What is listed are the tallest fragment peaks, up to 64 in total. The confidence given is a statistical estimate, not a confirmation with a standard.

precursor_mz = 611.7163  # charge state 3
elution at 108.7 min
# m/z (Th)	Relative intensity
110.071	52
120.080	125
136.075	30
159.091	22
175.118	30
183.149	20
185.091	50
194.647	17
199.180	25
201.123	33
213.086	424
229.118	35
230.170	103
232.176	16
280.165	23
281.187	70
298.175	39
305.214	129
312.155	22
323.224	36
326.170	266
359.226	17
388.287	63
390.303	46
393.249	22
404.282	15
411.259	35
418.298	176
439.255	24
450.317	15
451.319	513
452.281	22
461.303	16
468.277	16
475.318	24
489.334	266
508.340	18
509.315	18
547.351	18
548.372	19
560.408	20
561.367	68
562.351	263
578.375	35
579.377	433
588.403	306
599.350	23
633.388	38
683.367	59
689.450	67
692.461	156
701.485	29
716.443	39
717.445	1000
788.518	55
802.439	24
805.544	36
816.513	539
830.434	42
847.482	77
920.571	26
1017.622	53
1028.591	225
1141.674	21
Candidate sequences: {"(tmtpro)-LAVEVPDLIQK(tmtpro)": "very strong, 99%"}
Formula: C72[13C]14H147N15[15N]4O23; Precursor error: +0.1 ppm; Intensity explained: 81%; Cleavages seen: 10 of 10; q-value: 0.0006; Taxon: Mus musculus; Precursor neutral mass: 1832.127 Da; Termini: one end was not made by the enzyme
Annotated peaks:
451.319 y1
579.377 y2
692.461 y3
805.544 y4
920.571 y5
1017.622 y6
509.315 y6(2+)
418.298 b1
489.334 b2
588.403 b3
717.445 b4
816.513 b5
1028.591 b7
1141.674 b8
561.367 y2-H2O
562.351 y2-NH3
788.518 y4-NH3
452.281 y5-NH3(2+)
390.303 a1
560.408 a3
689.450 a4
185.091 internal PD-CO
201.123 internal VE-CO
213.086 internal PD
229.118 internal VE
312.155 internal VPD
326.170 internal EVP
439.255 internal PDLI
305.214 tag ion

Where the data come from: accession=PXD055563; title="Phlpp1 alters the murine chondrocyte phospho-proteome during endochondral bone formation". Sample: Mus musculus. Conditions of this sample: material: chondrocytes; extract: total protein (unenriched); fraction: 11. Proteolysis was carried out with trypsin. Run on Orbitrap Fusion Lumos.